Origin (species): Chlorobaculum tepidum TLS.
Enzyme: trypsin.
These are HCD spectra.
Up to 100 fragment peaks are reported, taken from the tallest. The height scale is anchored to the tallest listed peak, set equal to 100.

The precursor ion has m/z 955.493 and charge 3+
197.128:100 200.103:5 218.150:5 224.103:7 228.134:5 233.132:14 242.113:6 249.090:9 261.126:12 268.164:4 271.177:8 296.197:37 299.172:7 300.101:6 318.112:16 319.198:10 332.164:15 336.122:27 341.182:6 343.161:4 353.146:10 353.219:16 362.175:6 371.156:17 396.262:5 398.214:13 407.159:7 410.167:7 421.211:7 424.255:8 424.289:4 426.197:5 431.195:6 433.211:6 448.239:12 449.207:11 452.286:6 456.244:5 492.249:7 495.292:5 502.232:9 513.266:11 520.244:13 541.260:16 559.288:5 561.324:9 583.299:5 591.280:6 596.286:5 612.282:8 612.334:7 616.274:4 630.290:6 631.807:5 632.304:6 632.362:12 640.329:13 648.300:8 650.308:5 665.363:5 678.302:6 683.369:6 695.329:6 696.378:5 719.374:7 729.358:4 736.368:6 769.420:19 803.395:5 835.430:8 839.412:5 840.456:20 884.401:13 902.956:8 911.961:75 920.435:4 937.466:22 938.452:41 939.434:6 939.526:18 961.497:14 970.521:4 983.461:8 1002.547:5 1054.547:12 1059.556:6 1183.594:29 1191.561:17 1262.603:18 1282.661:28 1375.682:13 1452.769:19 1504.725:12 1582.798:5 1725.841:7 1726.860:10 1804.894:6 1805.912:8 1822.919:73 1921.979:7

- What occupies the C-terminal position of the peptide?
  K, that is, lysine.

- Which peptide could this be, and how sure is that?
  STM[+15.9949]IAAGVPVVPGSEGLVEDVAHAIETAK
Certainty: 99%
Next best: nothing close

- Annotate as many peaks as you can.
  197.128 -> internal VP; 911.961 -> y18++; 1822.919 -> y18+; 296.197 -> internal VPV; 1183.594 -> y11+; 1282.661 -> y12+; 336.122 -> b3+; 840.456 -> y8+; 769.420 -> y7+; 1452.769 -> y14+; 939.526 -> y9+; 371.156 -> internal PGSE; 541.260 -> internal PGSEGL; 353.219 -> internal GVPV; 318.112 -> b3-H2O+; 332.164 -> internal M[+15.9949]IA; 233.132 -> internal M[+15.9949]I-CO; 961.497 -> y19++; 520.244 -> b5+; 448.239 -> y4+; 632.362 -> y6+; 1054.547 -> y10+; 261.126 -> internal M[+15.9949]I; 449.207 -> b4+; 319.198 -> y3+; 502.232 -> b5-H2O+; 249.090 -> internal TM[+15.9949]; 561.324 -> y5+; 1805.912 -> y18-H2O+ 13C; 648.300 -> b7+; 902.956 -> y18-H2O++; 224.103 -> internal PGS-H2O; 1921.979 -> y19+; 299.172 -> internal AAGV; 492.249 -> a5+; 421.211 -> a4+; 242.113 -> internal PGS; 433.211 -> internal TM[+15.9949]IA; 341.182 -> internal VPGS; 1059.556 -> y21++; 362.175 -> internal TM[+15.9949]I; 1804.894 -> y18-H2O+; 683.369 -> b8-CH4SO+; 591.280 -> b6+; 431.195 -> b4-H2O+; 630.290 -> b7-H2O+; 218.150 -> y2+; 583.299 -> y11-H2O++; 228.134 -> internal AGV; 456.244 -> b5-CH4SO+; 200.103 -> internal AAG; 729.358 -> b8-H2O+

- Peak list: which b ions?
  b3, b4, b5, b6 and b7.